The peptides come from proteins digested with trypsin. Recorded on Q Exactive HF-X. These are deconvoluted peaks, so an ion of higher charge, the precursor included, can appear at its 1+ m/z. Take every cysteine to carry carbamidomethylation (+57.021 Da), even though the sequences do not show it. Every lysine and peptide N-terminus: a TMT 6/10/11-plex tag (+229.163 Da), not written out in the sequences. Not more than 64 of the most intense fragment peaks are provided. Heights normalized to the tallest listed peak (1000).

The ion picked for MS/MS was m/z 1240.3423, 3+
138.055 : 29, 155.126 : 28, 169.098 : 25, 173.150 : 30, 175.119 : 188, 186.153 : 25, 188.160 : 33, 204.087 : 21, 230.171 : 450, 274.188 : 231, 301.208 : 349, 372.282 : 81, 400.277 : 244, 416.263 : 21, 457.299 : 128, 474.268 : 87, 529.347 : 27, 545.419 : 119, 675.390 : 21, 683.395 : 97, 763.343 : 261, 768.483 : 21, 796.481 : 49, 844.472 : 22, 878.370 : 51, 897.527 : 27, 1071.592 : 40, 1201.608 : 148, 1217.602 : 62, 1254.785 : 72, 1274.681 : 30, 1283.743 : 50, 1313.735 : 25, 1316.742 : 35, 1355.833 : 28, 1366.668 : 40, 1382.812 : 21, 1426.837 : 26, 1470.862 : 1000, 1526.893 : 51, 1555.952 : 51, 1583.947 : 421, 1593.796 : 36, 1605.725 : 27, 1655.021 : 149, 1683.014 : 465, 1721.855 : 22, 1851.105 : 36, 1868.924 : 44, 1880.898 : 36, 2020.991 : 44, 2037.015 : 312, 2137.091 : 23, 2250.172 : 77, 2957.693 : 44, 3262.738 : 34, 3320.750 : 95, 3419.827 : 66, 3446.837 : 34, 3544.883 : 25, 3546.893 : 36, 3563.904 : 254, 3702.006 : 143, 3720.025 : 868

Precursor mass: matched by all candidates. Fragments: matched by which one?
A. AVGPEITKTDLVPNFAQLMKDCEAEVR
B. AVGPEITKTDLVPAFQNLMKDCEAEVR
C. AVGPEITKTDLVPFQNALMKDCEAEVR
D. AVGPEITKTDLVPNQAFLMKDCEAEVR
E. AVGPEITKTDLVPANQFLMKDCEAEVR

B. Matches (b and y ions) = 20 for A, 24 for B, 20 for C, 20 for D and 22 for E.

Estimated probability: 0.99
Peaks accounted for: 175.12 is y1, 274.19 is y2, 474.27 is y4, 763.34 is y6, 878.37 is y7, 1366.67 is y9, 1593.80 is y11, 1721.86 is y12, 1868.92 is y13, 2037.02 is y15, 3262.74 is y24, 301.21 is b1, 400.28 is b2, 457.30 is b3, 683.40 is b5, 796.48 is b6, 897.53 is b7, 1254.79 is b8, 1355.83 is b9, 1470.86 is b10, 1583.95 is b11, 1683.01 is b12, 1851.11 is b14, 3544.88 is b26, 372.28 is a2, 768.48 is a6, 1555.95 is a11, 1655.02 is a12, 169.10 is int(PA), 675.39 is int(TKTD), 230.17 is cleaved tag